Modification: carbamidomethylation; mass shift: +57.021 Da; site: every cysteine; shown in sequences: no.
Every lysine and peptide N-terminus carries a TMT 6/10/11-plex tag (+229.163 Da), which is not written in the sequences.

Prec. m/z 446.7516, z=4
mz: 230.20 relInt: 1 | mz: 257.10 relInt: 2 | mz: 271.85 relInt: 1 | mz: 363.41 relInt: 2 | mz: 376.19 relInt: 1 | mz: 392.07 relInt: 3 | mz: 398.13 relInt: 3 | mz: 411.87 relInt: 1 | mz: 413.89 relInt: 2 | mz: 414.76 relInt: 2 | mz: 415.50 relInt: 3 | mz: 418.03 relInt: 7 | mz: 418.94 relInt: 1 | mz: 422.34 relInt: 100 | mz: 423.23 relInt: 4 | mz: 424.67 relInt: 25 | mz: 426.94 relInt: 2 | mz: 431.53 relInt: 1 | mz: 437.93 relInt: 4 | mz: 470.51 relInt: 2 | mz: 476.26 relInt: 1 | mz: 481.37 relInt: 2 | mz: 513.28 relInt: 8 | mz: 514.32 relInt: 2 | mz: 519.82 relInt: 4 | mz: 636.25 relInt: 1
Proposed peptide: RRPPRS[+79.9663]PDHK - 0.99
Chemical formula: C68[13C]8H129N24[15N]2O21P
Precursor error: +0.0 ppm
Share of listed intensity explained: 75%
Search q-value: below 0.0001
Source protein: Glutamate receptor ionotropic, NMDA 2B (Grin2b, Q01097)
Location: 1111-1120
Protein's organism: Mus musculus
Observed mass: 1782.977 Da
Order not shown by the fragments: R1-D8, H9-K10
Fragment matches:
- y2, 513.28
- b8+++, 424.67
- b6-H3PO4++, 481.37
- b8-H3PO4+++, 392.07
- p-H3PO4++++, 422.34

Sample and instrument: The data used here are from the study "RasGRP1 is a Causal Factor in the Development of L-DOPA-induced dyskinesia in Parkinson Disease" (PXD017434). Organism(s): Mus musculus. Sample details: material: striatum; treatment: L-DOPA; extract: phosphopeptide enrichment (Fe-NTA). Digestion protease: trypsin. The fragmentation method was CID, and the measurements were made on Orbitrap Fusion. The fragment scans are low resolution (about ±0.5 m/z).